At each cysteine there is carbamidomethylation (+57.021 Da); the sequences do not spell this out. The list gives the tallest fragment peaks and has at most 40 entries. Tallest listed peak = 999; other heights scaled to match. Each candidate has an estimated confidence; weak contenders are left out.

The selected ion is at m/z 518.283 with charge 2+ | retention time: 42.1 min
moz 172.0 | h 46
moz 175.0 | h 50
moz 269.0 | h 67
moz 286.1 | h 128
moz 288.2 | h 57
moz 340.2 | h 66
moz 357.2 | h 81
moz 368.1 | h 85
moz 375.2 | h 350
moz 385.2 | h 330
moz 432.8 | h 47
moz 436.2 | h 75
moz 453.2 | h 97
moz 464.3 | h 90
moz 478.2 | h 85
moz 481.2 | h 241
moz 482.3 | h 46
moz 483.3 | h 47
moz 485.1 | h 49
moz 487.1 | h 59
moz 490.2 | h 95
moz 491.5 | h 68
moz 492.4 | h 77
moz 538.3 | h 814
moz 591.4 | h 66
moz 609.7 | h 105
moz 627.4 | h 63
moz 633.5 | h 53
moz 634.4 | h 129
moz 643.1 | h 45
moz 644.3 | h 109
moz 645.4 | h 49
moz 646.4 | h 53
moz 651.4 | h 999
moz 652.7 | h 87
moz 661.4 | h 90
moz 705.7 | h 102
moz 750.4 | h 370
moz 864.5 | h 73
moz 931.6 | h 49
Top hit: NGNVLYSIR, probability 99%
Modifications: none; Calculated monoisotopic mass: 1034.5509 Da; Share of listed intensity explained: 74%; Bonds covered: 7 of 8; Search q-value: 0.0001; Order not shown by the fragments: N1-G2
Fragment annotation: y1 +R = 175.0 | y2 +I = 288.2 | y3 +S = 375.2 | y4 +Y = 538.3 | y5 +L = 651.4 | y6 +V = 750.4 | y7 +N = 864.5 | y7^2 = 432.8 | b2 +NG = 172.0 | b3 +N = 286.1 | b4 +V = 385.2 | b6 +LY = 661.4 | y5-NH3 = 634.4 | b3-NH3 = 269.0 | b4-NH3 = 368.1 | b5-NH3 = 481.2 | b6-NH3 = 644.3 | y3-H2O or a4 = 357.2 | b5-NH3 isotope = 482.3 | b6-NH3 isotope = 645.4

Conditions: The study covers Mus musculus and Rattus norvegicus. Conditions of this sample: material: brain membrane fraction; treatment: affinity purification with anti-NRX1-3; method: Orbitrap Elite, CID top10. Enzyme used for proteolysis: trypsin. Fragment m/z values are accurate only to about 0.5.